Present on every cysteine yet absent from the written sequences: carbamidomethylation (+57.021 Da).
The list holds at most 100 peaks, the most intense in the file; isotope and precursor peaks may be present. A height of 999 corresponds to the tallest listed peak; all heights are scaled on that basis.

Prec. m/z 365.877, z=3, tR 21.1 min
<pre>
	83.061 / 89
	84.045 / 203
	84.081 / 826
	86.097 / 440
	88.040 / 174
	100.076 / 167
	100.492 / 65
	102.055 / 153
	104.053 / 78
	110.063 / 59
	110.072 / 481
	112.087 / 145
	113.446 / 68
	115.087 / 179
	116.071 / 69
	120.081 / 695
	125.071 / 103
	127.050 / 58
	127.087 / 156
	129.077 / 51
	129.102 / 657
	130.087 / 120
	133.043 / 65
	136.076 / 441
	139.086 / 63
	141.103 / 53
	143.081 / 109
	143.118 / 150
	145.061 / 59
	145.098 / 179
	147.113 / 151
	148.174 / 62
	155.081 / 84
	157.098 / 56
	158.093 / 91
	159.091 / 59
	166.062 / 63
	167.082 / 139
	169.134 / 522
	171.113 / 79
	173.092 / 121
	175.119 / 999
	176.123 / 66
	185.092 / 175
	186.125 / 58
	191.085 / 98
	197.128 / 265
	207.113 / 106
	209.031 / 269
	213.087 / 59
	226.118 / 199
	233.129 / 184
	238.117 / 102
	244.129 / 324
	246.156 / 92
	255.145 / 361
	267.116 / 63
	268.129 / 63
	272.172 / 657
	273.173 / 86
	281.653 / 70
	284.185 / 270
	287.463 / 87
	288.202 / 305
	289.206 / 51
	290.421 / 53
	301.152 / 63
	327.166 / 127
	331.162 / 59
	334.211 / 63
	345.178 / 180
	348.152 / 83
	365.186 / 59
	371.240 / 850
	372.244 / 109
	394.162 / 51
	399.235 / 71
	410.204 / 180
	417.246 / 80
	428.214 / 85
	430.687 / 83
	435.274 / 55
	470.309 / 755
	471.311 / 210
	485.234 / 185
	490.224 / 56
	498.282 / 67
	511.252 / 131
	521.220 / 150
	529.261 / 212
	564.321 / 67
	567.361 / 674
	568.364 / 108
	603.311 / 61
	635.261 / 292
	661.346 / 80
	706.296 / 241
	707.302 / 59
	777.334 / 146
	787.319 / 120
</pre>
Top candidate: KDPSTPVVPR [very high]
PTMs: none
Calculated monoisotopic mass: 1094.6084 Da
Bonds covered: 7 of 9
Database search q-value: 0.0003
Measured neutral mass: 1094.609 Da
Fragment annotation: 175.119 y1, 272.172 y2, 371.240 y3, 186.125 y3(2+), 470.309 y4, 567.361 y5, 284.185 y5(2+), 244.129 b2, 428.214 b4, 529.261 b5, 158.093 y1-17, 255.145 y2-17, 226.118 b2-18, 410.204 b4-18, 511.252 b5-18, 84.081 imm. K-17, 88.040 imm. D, 112.087 imm. R-17, 176.123 y1 M+1, 273.173 y2 M+1, 372.244 y3 M+1, 471.311 y4 M+1, 568.364 y5 M+1

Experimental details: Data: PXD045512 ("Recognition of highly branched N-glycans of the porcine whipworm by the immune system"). Source organism: Trichuris suis. The sample was digested using trypsin. Source instrument: Q Exactive.